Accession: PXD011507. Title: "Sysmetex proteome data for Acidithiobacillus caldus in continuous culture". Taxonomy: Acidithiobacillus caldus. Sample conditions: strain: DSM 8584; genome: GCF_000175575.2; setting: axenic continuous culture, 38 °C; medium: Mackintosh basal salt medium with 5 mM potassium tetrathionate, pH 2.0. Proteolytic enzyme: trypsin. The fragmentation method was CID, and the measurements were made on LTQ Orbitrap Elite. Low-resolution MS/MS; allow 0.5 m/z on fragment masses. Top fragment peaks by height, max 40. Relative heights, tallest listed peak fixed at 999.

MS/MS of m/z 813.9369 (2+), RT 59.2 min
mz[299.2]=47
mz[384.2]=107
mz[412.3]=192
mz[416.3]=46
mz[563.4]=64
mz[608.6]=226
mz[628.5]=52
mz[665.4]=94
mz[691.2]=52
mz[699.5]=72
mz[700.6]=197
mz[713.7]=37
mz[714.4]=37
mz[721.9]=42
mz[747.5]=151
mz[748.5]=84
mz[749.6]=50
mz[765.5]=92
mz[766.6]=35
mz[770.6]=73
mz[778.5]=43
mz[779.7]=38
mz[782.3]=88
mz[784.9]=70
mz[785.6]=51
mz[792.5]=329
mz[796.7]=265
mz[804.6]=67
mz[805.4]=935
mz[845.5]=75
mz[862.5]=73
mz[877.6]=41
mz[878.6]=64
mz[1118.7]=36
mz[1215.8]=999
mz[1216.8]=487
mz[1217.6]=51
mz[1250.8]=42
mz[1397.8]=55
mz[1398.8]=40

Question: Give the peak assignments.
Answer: 416.3 [y(3) +LQR], 877.6 [y(7)], 1118.7 [y(9) +QL], 1215.8 [y(10) +P], 608.6 [y(10)^2], 721.9 [y(12)^2 +NI], 770.6 [y(13)^2 +P], 299.2 [b(3) +SPN], 412.3 [b(4) +I], 862.5 [b(8)-NH3], 384.2 [a(4)], 805.4 [precursor-H2O^2], 1216.8 [y(10) M+1]

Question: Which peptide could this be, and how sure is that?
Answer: SPNIPQLENFALQR
Posterior probability: 0.99

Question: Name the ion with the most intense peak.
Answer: Assignment for m/z 1215.8: y(10), i.e. the last 10 residues (PQLENFALQR), charge 1+.